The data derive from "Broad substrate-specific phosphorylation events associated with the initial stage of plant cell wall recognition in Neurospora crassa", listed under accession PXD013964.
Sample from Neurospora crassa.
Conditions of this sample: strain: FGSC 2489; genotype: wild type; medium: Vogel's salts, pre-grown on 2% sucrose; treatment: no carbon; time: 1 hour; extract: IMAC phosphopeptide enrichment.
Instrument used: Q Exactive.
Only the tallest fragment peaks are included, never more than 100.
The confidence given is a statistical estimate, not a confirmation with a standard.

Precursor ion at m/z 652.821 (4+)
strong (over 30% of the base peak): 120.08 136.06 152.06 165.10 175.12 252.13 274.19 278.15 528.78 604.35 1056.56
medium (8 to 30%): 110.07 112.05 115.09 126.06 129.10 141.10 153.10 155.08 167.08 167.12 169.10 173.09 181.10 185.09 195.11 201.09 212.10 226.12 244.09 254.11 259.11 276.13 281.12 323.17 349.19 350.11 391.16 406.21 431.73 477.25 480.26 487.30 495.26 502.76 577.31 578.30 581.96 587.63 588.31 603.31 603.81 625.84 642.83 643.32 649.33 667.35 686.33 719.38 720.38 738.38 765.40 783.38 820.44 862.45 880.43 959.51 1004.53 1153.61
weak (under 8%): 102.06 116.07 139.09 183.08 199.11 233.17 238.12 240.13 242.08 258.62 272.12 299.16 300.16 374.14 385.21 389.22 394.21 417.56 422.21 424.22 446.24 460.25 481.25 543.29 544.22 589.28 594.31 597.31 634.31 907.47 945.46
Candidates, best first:
  EAAPAGPTATAAPAT[Phospho]PPPPPPAHADVR | high
  EAAPAGPTAT[Phospho]AAPATPPPPPPAHADVR | very low
  EAAPAGPT[Phospho]ATAAPATPPPPPPAHADVR | very low
PTMs: phosphorylation on T15
Matched intensity: 35%
Precursor neutral mass: 2607.255 Da
Order not fixed by the main ion series: E1-A2, P4-T15, P21-A22
Fragment matches, assuming the first: y1 175.12; y2 274.19; y3 389.22; y3++ 195.11; y4 460.25; y5 597.31; y5++ 299.16; y7 765.40; y8 862.45; y8++ 431.73; y9 959.51; y9++ 480.26; y10 1056.56; y10++ 528.78; y11 1153.61; y11++ 577.31; y11+++ 385.21; y12++ 625.84; y12+++ 417.56; b2 201.09; b3 272.12; y13-H3PO4++ 667.35; b2-H2O 183.08; b3-H2O 254.11; a1 102.06; a2 173.09; int PAG 226.12; int AAP 240.13; int PAGP 323.17; int PAT[Phospho] 350.11; int PAGPT 424.22; int PAGPTA 495.26; int PAT[Phospho]PP 544.22; int PPAHAD 589.28; H immonium 110.07